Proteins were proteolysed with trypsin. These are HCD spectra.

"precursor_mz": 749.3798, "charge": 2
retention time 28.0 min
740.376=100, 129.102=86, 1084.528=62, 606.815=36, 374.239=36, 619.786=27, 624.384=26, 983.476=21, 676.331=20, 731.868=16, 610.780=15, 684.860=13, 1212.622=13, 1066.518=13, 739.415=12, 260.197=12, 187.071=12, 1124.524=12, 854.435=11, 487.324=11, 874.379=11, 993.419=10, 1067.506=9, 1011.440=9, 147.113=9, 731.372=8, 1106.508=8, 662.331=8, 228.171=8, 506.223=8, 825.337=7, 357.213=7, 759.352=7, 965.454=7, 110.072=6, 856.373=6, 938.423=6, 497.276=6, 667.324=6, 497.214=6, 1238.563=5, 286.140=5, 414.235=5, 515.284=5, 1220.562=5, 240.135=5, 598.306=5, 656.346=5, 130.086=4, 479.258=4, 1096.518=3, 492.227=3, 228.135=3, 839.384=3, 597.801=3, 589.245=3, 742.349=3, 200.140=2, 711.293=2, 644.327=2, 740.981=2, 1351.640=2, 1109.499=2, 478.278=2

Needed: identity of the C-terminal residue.
Lysine (K)

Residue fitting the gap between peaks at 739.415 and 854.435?
For a gap of 115.020, the match is asparagine (N) with deamidation, with residue mass 115.027.

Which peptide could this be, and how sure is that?
EGVKTEN(+0.98)DHINLK (high, 99%)

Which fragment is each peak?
{"110.072": "imm. H", "129.102": "y1-H2O", "130.086": "y1-NH3", "147.113": "y1", "187.071": "b2", "200.140": "internal IN-CO", "228.135": "internal IN", "228.171": "internal VK", "260.197": "y2", "286.140": "b3", "357.213": "y3-NH3", "374.239": "y3", "414.235": "b4", "478.278": "internal HINL", "487.324": "y4", "497.214": "b9-H2O++", "497.276": "b5-H2O", "506.223": "b9++", "515.284": "b5", "598.306": "y10-NH3++", "606.815": "y10++", "610.780": "b11-H2O++", "619.786": "b11++", "624.384": "y5", "644.327": "b6", "656.346": "y11++", "667.324": "b12-H2O++", "676.331": "b12++", "684.860": "y12++", "739.415": "y6", "740.376": "precursor-H2O++", "759.352": "b7", "854.435": "y7", "856.373": "b8-H2O", "874.379": "b8", "983.476": "y8", "993.419": "b9-H2O", "1011.440": "b9", "1066.518": "y9-H2O", "1067.506": "y9-NH3", "1084.528": "y9", "1106.508": "b10-H2O", "1124.524": "b10", "1212.622": "y10", "1220.562": "b11-H2O", "1238.563": "b11", "1351.640": "b12"}

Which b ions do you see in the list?
b2, b3, b4, b5, b6, b7, b8, b9, b10, b11 and b12.

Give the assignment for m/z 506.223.
Peak at m/z 506.223, assigned b9++: the first 9 residues (EGVKTENDH), charge 2+.

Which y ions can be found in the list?
y1, y2, y3, y4, y5, y6, y7, y8, y9, y10, y11 and y12.